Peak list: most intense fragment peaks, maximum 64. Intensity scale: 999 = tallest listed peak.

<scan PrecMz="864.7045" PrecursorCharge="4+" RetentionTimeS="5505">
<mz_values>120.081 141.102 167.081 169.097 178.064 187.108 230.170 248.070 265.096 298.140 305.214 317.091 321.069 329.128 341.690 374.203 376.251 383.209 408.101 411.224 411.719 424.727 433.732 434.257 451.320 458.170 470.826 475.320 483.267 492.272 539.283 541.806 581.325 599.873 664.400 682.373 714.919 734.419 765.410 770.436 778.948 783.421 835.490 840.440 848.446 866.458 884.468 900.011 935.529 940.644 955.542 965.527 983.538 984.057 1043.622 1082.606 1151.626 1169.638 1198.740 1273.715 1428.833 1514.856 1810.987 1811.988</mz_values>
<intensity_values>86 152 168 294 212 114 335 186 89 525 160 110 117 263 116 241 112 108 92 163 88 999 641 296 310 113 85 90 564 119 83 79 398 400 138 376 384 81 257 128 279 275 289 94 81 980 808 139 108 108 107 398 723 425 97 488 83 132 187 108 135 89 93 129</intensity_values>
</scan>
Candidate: [TMTpro]-EFTTTVVSC[Carbamidomethyl]C[Carbamidomethyl]PAELQTEGSNGK[TMTpro]K[TMTpro] (confident, 99%)
Formula: C129[13C]21H246N32[15N]6O49S2; Calculated monoisotopic mass: 3454.7894 Da; Share of listed intensity explained: 69%; Bonds covered: 18 of 22; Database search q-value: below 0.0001; From protein: Alanyl-tRNA editing protein Aarsd1 (AARSD1, Q9BTE6)
Peak assignments: 866.458 b5-18 | 884.468 b5 | 983.538 b6 | 298.140 PAE internal | 1082.606 b7 | 984.057 y13^2+ | 599.873 y6^2+ | 965.527 b6-18 | 581.325 b2 | 714.919 y8^2+ | 682.373 b3 | 451.320 y1 | 434.257 b1 | 169.097 PA internal | 835.490 y10^2+ | 778.948 y9^2+ | 783.421 b4 | 329.128 C[Carbamidomethyl]PA internal | 765.410 b4-18 | 1198.740 y6 | 248.070 SC[Carbamidomethyl] internal | 411.224 PAEL internal | 305.214 tag ion | 141.102 PA-28 internal | 900.011 y11^2+ | 664.400 y7^2+ | 1428.833 y8 | 1169.638 b8 | 770.436 y9-17^2+ | 321.069 C[Carbamidomethyl]C[Carbamidomethyl] internal | 187.108 VS internal | 458.170 C[Carbamidomethyl]PAE internal | 935.529 y12^2+ | 940.644 y3 | 955.542 a6 | 408.101 SC[Carbamidomethyl]C[Carbamidomethyl] internal | 120.081 imm(F) | 470.826 y3^2+ | 539.283 PAELQ internal | 1151.626 b8-18

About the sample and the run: Sample source (organism): Homo sapiens. The digesting enzyme was trypsin. MS2 spectra: HCD, acquired on Orbitrap Exploris 480.